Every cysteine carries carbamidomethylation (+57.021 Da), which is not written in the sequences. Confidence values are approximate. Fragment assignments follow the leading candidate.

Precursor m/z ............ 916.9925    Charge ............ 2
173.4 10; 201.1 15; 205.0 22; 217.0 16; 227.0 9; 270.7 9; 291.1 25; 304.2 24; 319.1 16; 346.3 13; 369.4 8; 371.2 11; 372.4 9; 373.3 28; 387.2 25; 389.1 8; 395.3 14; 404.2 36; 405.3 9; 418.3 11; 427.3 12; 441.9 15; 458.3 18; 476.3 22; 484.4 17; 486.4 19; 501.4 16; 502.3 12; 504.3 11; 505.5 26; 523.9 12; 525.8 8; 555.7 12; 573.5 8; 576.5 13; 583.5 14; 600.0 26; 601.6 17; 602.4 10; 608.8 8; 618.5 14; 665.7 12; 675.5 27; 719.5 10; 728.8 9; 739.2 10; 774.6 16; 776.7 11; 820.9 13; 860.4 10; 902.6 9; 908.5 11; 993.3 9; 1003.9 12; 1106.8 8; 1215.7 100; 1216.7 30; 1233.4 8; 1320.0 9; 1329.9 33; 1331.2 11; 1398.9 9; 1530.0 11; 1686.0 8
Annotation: 291.1 y3 +GSK; 404.2 y4 +L; 505.5 y5 +T; 576.5 y6 +A; 675.5 y7 +V; 774.6 y8 +V; 902.6 y9 +Q; 1215.7 y12 +PDT; 1329.9 y13 +N; 665.7 y13++; 1530.0 y15 +SL; 1686.0 y17 +GV; 205.0 b2 +FG; 304.2 b3 +V; 504.3 b5 +SL; 618.5 b6 +N; 387.2 y4-NH3; 373.3 b4-H2O; 486.4 b5-H2O; 601.6 b6-NH3; 476.3 a5; 405.3 y4 M+1; 1216.7 y12 M+1
ID: FGVSLNPDTQVVATLGSK
Posterior probability: 0.99
Alternative assignments: none
Precursor error: +1.3 ppm
Intensity explained: 53%
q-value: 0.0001
Source protein: Aminotransferase (BK022_11940, A0A1S1P5F4)
Position in protein: 85-102
Neutral mass: 1831.970 Da

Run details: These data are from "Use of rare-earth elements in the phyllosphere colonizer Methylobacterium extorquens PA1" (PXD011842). This sample is of Methylorubrum extorquens PA1 origin. Recorded for this sample: strain: PA1; material: bacterial cells. The proteins had been digested by trypsin. The spectra come from Orbitrap Fusion, and fragmentation was by HCD. Fragment m/z values are accurate only to about 0.5.